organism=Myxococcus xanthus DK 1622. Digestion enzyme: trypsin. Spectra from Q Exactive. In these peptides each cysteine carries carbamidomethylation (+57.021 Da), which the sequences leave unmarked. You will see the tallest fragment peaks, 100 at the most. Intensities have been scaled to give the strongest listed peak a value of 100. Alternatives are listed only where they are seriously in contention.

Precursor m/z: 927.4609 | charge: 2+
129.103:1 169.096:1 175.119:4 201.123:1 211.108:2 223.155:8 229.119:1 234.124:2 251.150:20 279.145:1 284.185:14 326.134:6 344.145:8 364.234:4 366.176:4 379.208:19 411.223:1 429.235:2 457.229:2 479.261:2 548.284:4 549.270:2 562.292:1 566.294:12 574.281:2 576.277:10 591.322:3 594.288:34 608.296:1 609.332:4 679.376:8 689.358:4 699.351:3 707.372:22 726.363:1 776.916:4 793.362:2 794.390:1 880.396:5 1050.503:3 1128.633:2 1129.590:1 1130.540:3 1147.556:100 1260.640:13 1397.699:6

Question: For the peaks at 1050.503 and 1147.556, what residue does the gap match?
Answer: The spacing comes out at 97.053. That corresponds to proline (P), residue mass 97.053.

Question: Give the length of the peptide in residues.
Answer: 17 residues.

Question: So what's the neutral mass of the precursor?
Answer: 1852.907 Da, from (m/z − 1.00728) × 2.

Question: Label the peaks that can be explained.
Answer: 175.119 = y1 | 379.208 = y3 | 793.362 = y7 | 880.396 = y8 | 1050.503 = y10 | 1147.556 = y11 | 574.281 = y11²⁺ | 1260.640 = y12 | 1397.699 = y13 | 699.351 = y13²⁺ | 229.119 = b2 | 344.145 = b3 | 457.229 = b4 | 594.288 = b5 | 707.372 = b6 | 211.108 = b2-H2O | 326.134 = b3-H2O | 576.277 = b5-H2O | 689.358 = b6-H2O | 201.123 = a2 | 429.235 = a4 | 566.294 = a5 | 679.376 = a6 | 169.096 = internal PA | 223.155 = internal IH-CO | 251.150 = internal IH | 364.234 = internal IHL | 366.176 = internal DIH | 479.261 = internal DIHL

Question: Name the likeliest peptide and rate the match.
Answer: EVDIHLPGLSPAMDGFR - 99%

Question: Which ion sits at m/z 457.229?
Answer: Ion: b4. m/z: 457.229. Corresponds to the first 4 residues (EVDI), charge 1+.